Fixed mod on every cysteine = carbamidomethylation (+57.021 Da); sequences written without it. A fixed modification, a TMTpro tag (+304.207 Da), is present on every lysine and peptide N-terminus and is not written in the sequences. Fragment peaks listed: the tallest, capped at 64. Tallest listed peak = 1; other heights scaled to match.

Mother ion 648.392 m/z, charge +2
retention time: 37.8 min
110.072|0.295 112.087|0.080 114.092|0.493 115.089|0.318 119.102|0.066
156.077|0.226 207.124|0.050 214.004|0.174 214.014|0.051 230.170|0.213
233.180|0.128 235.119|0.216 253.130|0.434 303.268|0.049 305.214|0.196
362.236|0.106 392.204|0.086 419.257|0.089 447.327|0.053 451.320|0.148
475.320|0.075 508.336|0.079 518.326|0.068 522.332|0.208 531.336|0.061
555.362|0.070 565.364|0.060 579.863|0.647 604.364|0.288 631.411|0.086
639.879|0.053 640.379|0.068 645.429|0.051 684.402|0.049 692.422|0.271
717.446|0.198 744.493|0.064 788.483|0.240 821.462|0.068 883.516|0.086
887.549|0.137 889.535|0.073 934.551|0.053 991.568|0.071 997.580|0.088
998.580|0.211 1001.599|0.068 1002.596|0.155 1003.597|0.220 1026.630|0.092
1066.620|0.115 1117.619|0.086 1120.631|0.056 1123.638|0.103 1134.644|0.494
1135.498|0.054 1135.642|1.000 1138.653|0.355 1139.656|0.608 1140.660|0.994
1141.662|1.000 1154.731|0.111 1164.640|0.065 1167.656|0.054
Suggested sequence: GIELAVRPH
Assignment confidence: 0.99
Molecular formula: C52[13C]7H99N15[15N]2O15
Matched intensity: 27%
Bond coverage: 8 of 8
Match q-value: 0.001
Source protein: Zinc phosphodiesterase ELAC protein 2 (ELAC2, Q9BQ52)
Position in protein: 160-168
Precursor neutral mass: 1294.769 Da
Peptide ends: one end was not made by the enzyme
Explained peaks:
110.072 immonium H
112.087 immonium R-NH3
156.077 y1
235.119 y2-H2O
253.130 y2
305.214 whole tag
362.236 b1
392.204 y3-NH3
447.327 a2
475.320 b2
522.332 b7++
604.364 b3
639.879 prec-NH3++
640.379 prec-NH3++ iso1
692.422 y6
717.446 b4
788.483 b5
821.462 y7
887.549 b6
934.551 y8
1026.630 b7-NH3

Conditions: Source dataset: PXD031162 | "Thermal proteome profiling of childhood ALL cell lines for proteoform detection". The sample was obtained from Homo sapiens. Experimental condition: material: cells; health: childhood B cell precursor acute lymphoblastic leukemia; extract: soluble protein after heat treatment; fraction: 55. Protease used: trypsin. The mass spectrometer used was Q Exactive HF, with HCD as the fragmentation method.